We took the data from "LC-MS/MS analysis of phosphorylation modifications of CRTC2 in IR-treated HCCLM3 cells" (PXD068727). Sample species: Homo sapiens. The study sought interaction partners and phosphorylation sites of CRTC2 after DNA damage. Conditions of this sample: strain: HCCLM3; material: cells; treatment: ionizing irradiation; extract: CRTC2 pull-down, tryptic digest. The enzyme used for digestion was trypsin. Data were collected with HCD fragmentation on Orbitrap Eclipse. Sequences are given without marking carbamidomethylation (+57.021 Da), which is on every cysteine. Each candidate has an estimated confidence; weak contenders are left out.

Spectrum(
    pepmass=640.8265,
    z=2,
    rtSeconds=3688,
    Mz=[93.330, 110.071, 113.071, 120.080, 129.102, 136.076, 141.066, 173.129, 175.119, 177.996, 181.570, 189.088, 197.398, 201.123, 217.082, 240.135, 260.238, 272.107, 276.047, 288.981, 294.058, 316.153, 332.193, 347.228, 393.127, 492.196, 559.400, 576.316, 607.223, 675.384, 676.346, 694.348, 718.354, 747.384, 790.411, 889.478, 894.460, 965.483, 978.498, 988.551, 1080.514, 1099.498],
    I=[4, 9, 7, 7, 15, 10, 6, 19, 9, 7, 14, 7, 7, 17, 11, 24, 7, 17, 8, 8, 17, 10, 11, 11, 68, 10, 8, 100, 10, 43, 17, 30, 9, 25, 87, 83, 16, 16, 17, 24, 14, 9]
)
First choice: VTDASISMESLK
Confidence: highly likely, 90%
Modified residues: none; Formula: C53H93N13O21S; Calculated monoisotopic mass: 1279.6330 Da; Precursor mass error: +4.3 ppm; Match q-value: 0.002; Protein match: Protein hinderin (KIAA1328, Q86T90)
Annotation:
  347.228 y3
  694.348 y6
  894.460 y8
  965.483 y9
  1080.514 y10
  201.123 b2
  316.153 b3
  129.102 y1-H2O
  676.346 y6-H2O
  790.411 y7-NH3
  173.129 a2